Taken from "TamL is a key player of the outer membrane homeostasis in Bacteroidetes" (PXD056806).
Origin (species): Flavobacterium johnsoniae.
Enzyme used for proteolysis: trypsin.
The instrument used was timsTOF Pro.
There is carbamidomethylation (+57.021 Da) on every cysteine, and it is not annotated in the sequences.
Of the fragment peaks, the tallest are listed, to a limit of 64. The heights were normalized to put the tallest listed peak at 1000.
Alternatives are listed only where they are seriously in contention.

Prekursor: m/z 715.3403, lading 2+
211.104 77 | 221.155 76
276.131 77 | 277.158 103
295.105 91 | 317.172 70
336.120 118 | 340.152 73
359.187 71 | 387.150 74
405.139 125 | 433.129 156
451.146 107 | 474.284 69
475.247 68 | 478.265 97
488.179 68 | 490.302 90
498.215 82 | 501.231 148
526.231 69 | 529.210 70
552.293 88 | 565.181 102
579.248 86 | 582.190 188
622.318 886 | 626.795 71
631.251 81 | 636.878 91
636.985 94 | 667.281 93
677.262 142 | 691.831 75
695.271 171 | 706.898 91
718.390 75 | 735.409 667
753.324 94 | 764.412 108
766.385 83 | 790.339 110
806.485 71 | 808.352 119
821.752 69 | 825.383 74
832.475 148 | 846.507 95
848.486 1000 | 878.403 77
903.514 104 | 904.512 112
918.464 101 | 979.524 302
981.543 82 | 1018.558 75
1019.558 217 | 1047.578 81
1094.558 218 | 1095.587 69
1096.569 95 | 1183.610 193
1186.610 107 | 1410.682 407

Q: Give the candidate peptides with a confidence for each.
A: N[+0.9840]GYDMLIFQAEK, probability 0.99

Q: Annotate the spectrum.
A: b3 at 336.12, b4-H2O at 433.13, b4 at 451.15, y4 at 475.25, b5 at 582.19, y5 at 622.32, a6 at 667.28, b6-H2O at 677.26, b6 at 695.27, y6 at 735.41, b7-H2O at 790.34, b7 at 808.35, y7 at 848.49, y8 at 979.52, y9 at 1094.56